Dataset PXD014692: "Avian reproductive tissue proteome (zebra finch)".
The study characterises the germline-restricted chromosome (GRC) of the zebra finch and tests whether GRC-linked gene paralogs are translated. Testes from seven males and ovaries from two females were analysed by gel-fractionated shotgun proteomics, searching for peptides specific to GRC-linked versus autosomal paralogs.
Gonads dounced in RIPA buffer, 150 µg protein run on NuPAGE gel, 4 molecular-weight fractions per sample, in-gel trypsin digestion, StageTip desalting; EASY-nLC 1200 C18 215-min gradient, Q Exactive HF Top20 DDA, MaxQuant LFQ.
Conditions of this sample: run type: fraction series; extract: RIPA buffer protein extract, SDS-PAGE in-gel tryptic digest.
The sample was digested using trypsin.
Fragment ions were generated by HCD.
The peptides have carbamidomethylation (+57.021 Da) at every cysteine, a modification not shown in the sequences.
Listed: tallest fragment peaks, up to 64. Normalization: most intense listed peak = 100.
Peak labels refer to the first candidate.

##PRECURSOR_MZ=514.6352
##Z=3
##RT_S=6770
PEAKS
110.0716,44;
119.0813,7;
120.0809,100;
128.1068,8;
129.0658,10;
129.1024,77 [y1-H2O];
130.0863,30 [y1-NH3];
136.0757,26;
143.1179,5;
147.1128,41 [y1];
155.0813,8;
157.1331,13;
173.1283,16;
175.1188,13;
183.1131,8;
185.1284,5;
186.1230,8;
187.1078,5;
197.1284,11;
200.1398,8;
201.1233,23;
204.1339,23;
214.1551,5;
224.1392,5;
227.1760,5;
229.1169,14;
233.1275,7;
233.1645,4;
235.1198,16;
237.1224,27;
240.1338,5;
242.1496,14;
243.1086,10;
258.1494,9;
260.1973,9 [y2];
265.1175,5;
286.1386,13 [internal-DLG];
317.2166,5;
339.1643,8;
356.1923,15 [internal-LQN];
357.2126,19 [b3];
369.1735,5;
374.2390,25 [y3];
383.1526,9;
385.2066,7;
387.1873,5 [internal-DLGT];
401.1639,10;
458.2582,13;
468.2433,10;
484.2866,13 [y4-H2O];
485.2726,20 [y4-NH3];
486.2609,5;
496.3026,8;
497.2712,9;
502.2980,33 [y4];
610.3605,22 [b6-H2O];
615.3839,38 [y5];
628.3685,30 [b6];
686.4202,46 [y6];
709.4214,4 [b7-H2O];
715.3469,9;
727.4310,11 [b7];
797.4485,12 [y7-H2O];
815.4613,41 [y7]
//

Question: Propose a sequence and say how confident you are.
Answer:
* IKDLGTVEALQNLK | very strong